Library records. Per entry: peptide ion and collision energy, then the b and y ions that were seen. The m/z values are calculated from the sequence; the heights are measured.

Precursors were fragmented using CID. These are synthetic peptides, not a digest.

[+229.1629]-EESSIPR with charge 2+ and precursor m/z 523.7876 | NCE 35
872.456	0.21 b(6);
775.404	1.00 b(5);
688.362	0.30 y(6);
662.319	0.58 b(4);
575.287	0.10 b(3);
559.320	0.59 y(5);
488.255	0.63 b(2);
472.288	0.09 y(4);
385.256	0.11 y(3);
359.213	0.28 b(1);
344.685	0.04 y(6) 2+;
272.172	0.28 y(2);
236.648	0.01 y(4) 2+;
175.119	0.25 y(1)

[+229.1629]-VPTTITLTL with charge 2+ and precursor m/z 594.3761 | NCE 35
955.603	1.00 b(7);
859.513	0.25 y(8);
842.518	0.20 b(6);
741.471	0.35 b(5);
527.339	0.15 b(3);
447.281	0.25 y(4);
346.234	0.05 y(3);
329.239	0.10 b(1);
233.150	0.45 y(2)

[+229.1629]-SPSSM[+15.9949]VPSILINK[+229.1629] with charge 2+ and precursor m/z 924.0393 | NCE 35
1530.876	0.26 y(12);
1471.803	0.13 b(12);
1433.823	0.02 y(11);
1357.760	0.12 b(11);
1346.792	0.05 y(10);
1259.760	0.05 y(9);
1244.676	0.12 b(10);
1131.592	0.14 b(9);
1112.724	0.17 y(8);
1018.508	0.03 b(8);
1013.656	1.00 y(7);
916.603	0.10 y(6);
834.423	0.46 b(6);
829.571	0.06 y(5);
765.942	0.34 y(12) 2+;
735.354	0.21 b(5);
717.415	0.16 y(11) 2+;
716.487	0.38 y(4);
673.899	0.04 y(10) 2+;
630.383	0.12 y(9) 2+;
603.403	0.22 y(3);
588.319	0.10 b(4);
501.287	0.04 b(3);
490.319	0.32 y(2);
414.255	0.01 b(2);
376.276	0.28 y(1);
317.202	0.20 b(1)

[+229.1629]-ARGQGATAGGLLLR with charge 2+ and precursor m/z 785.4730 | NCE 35
1395.827	0.46 b(13);
1282.743	0.16 b(12);
1269.739	0.03 y(13);
1169.659	0.14 b(11);
1113.637	0.56 y(12);
1056.616	0.21 y(11);
999.553	0.06 b(9);
942.532	0.04 b(8);
928.557	0.15 y(10);
871.495	0.08 b(7);
800.499	0.07 y(8);
770.447	0.09 b(6);
699.451	0.27 y(7);
698.417	0.56 b(13) 2+;
642.388	1.00 b(4);
635.373	0.11 y(13) 2+;
628.414	0.10 y(6);
585.333	0.98 b(11) 2+;
571.393	0.31 y(5);
528.812	0.44 y(11) 2+;
514.371	0.08 y(4);
500.280	0.05 b(9) 2+;
471.770	0.02 b(8) 2+;
457.308	0.13 b(2);
436.272	0.02 y(9) 2+;
401.287	0.03 y(3);
301.207	0.09 b(1);
288.203	0.02 y(2)

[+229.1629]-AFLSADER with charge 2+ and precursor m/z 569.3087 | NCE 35
963.498	0.22 b(7);
837.410	0.12 y(7);
834.456	1.00 b(6);
719.429	0.08 b(5);
690.342	0.07 y(6);
648.392	0.09 b(4);
577.258	0.04 y(5);
561.360	0.11 b(3);
490.226	0.02 y(4);
448.276	0.11 b(2);
419.188	0.01 y(3);
304.162	0.60 y(2);
301.207	0.08 b(1);
175.119	0.10 y(1)

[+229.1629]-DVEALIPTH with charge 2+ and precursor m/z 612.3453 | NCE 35
1068.614	0.09 b(8);
870.513	1.00 b(6);
757.429	0.33 b(5);
651.382	0.01 y(6);
644.345	0.05 b(4);
580.345	0.03 y(5);
573.308	0.04 b(3);
467.261	0.03 y(4);
354.177	0.38 y(3);
345.197	0.02 b(1);
257.124	0.02 y(2)

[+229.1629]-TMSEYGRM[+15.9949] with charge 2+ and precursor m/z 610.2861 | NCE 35
1054.519	0.04 b(7);
898.418	0.13 b(6);
889.354	0.08 y(7);
841.396	0.19 b(5);
758.314	0.08 y(6);
678.333	0.71 b(4);
671.282	0.03 y(5);
549.290	0.10 b(3);
542.239	0.42 y(4);
527.763	1.00 b(7) 2+;
462.258	0.09 b(2);
445.181	0.04 y(7) 2+;
379.176	0.02 y(3);
336.145	0.01 y(5) 2+;
331.218	0.09 b(1)

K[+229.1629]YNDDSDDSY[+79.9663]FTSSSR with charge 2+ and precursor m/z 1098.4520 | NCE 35
1838.639	0.02 y(15);
1760.689	0.01 b(12);
1675.576	0.09 y(14);
1659.641	0.07 b(11);
1561.533	0.07 y(13);
1512.573	0.02 b(10);
1446.506	0.43 y(12);
1331.479	0.83 y(11);
1269.543	0.06 b(9);
1244.447	0.06 y(10);
1182.511	0.78 b(8);
1129.420	0.63 y(9);
1067.484	0.94 b(7);
1014.393	0.98 y(8);
1011.396	0.10 b(15) 2+;
952.457	0.09 b(6);
927.361	0.24 y(7);
924.364	0.05 b(13) 2+;
919.823	0.09 y(15) 2+;
880.848	0.06 b(12) 2+;
865.425	1.00 b(5);
838.291	0.04 y(14) 2+;
830.324	0.03 b(11) 2+;
781.270	0.01 y(13) 2+;
756.790	0.03 b(10) 2+;
750.398	0.92 b(4);
723.756	0.02 y(12) 2+;
684.331	0.08 y(6);
666.243	0.01 y(11) 2+;
635.371	0.08 b(3);
591.759	0.01 b(8) 2+;
537.263	0.06 y(5);
521.328	0.13 b(2);
507.700	0.01 y(8) 2+;
436.215	0.04 y(4)

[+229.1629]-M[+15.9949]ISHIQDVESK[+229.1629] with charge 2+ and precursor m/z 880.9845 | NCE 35
1385.693	0.14 b(10);
1384.763	0.24 y(10);
1298.661	0.25 b(9);
1271.679	0.37 y(9);
1184.647	0.24 y(8);
1169.619	0.16 b(8);
1070.550	0.52 b(7);
1047.588	0.27 y(7);
955.523	0.08 b(6);
934.504	0.37 y(6);
827.465	0.53 b(5);
806.446	0.29 y(5);
714.381	0.18 b(4);
693.350	0.10 b(10) 2+;
691.419	1.00 y(4);
649.834	0.02 b(9) 2+;
636.343	0.01 y(9) 2+;
592.827	0.06 y(8) 2+;
592.350	0.22 y(3);
585.313	0.01 b(8) 2+;
577.322	0.08 b(3);
490.290	0.09 b(2);
463.308	0.47 y(2);
414.236	0.01 b(5) 2+;
377.206	0.17 b(1);
376.276	0.27 y(1)

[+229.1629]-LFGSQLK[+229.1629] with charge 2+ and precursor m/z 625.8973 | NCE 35
908.540	1.00 y(6);
875.519	0.23 b(6);
762.435	0.38 b(5);
761.472	0.56 y(5);
704.450	0.17 y(4);
634.376	0.09 b(4);
547.344	0.21 b(3);
490.323	0.35 b(2);
489.360	0.25 y(2);
376.276	0.36 y(1);
343.254	0.52 b(1)